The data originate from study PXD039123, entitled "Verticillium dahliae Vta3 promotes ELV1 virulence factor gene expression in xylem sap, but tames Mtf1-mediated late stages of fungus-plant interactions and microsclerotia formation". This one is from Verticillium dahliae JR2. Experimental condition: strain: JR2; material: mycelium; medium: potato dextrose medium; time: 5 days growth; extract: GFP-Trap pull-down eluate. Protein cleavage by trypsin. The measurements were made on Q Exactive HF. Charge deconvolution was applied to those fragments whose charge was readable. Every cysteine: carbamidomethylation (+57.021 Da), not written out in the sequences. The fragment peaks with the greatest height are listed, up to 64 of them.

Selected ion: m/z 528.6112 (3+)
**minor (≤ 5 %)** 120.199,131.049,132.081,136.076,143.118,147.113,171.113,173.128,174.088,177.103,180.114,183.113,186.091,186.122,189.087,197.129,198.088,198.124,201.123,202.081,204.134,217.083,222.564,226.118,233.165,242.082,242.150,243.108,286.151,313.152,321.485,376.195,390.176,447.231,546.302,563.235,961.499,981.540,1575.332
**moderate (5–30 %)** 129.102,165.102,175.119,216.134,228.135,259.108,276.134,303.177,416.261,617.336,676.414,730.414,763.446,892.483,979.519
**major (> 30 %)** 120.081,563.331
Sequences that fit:
#1 FQNSKSESLFLQR: 99%
PTMs: none
Formula: C70H110N20O22
Monoisotopic mass: 1582.8104 Da
Error: +0.9 ppm
Cleavages seen: 10 of 12
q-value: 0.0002
Neutral mass: 1582.812 Da
Matched peaks:
ion	m/z
immonium F	120.08
int. SL-CO	173.13
int. NS-CO	174.09
y(1)	175.12
int. SL-H2O	183.11
int. SE-CO	189.09
int. SK-H2O	198.12
int. SL	201.12
int. NS	202.08
int. SK	216.13
int. SE	217.08
int. LQ	242.15
int. QN	243.11
b(2)-NH3	259.11
b(2)	276.13
y(2)-NH3	286.15
y(2)	303.18
b(3)	390.18
y(3)	416.26
y(4)-NH3	546.30
y(4)	563.33
y(5)	676.41
y(6)	763.45
y(7)	892.48
y(8)	979.52